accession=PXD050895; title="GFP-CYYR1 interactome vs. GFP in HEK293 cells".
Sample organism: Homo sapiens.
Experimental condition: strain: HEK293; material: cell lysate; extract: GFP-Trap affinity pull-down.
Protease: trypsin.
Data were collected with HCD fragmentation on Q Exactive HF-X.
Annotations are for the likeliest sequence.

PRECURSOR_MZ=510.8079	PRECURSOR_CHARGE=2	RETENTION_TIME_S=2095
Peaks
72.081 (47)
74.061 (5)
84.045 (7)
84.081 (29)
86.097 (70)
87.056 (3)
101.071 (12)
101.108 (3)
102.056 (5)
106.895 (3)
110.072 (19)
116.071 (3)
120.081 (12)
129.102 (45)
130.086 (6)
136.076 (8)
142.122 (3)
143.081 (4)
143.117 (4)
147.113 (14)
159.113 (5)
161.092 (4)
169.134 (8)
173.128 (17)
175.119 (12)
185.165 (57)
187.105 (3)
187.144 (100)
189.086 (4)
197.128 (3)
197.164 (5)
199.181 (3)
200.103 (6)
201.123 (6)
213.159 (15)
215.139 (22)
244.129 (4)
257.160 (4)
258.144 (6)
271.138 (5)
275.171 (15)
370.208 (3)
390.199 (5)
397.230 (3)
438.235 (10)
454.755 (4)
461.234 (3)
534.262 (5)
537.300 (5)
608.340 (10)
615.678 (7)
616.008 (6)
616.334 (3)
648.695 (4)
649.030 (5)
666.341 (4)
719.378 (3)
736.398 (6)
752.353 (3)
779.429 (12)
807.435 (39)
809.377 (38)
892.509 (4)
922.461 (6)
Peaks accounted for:
72.081 V immonium
74.061 T immonium
84.081 K-NH3 immonium
86.097 L/I immonium
101.108 a1
120.081 F immonium
129.102 y1-H2O
130.086 y1-NH3
147.113 y1
666.341 y6
779.429 y7
892.509 y8
Interpretation: KIIGDTFVK
Reliability: favoured, 80%
Observed mass: 1019.601 Da
Another precursor seems to contribute: TIAQAVYGAK (2+), giving b2 215.139, y3 275.171, y4 438.235, y5 537.300, y6 608.340, y7 736.398, y8 807.435